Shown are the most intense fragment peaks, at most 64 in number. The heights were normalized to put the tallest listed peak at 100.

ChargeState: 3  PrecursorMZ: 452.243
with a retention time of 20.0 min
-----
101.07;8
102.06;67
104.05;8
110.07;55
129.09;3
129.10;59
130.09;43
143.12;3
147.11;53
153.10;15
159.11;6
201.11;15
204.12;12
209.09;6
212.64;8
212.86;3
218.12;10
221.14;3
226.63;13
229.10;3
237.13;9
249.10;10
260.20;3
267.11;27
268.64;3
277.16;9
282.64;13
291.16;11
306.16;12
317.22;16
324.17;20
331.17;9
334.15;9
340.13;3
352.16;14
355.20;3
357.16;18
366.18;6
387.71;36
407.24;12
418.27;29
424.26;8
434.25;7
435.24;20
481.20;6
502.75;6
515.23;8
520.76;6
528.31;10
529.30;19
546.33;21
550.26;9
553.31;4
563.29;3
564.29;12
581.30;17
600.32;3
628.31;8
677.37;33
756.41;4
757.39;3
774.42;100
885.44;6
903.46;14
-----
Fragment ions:
ion	m/z
immonium Q	101.07
immonium E	102.06
immonium M	104.05
immonium H	110.07
y1-H2O	129.10
y1-NH3	130.09
y1	147.11
y3^2	159.11
int PM-CO	201.11
b4-NH3^2	218.12
b4^2	226.63
int PM	229.10
int VH	237.13
int HE-H2O	249.10
y2	260.20
int HE	267.11
b5-NH3^2	282.64
b5^2	291.16
int SVH-H2O	306.16
y3	317.22
int SVH	324.17
b6-NH3^2	331.17
int PMQ	357.16
int VHE	366.18
y7^2	387.71
y4	418.27
b4-H2O	434.25
b4-NH3	435.24
int PMQTG	515.23
y9^2	520.76
y5-H2O	528.31
y5-NH3	529.30
y5	546.33
a5	553.31
b5-H2O	563.29
b5	581.30
int PMQTGI	628.31
y6	677.37
y7-H2O	756.41
y7-NH3	757.39
y7	774.42
y8-H2O	885.44
y8	903.46
Sequence: KSVHEPMQTGIK, 0.99
Modifications: none
Formula: C58H99N17O18S
Calculated monoisotopic mass: 1353.7075 Da
Intensity explained: 85%
Bond coverage: 9 of 11
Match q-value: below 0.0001
Residues whose order the peaks leave open: K1-V3

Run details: Organism: Microbacterium sp. Experimental condition: strain: Viu2A. The proteins underwent trypsin digestion. Mass spectrometer used: Q Exactive HF.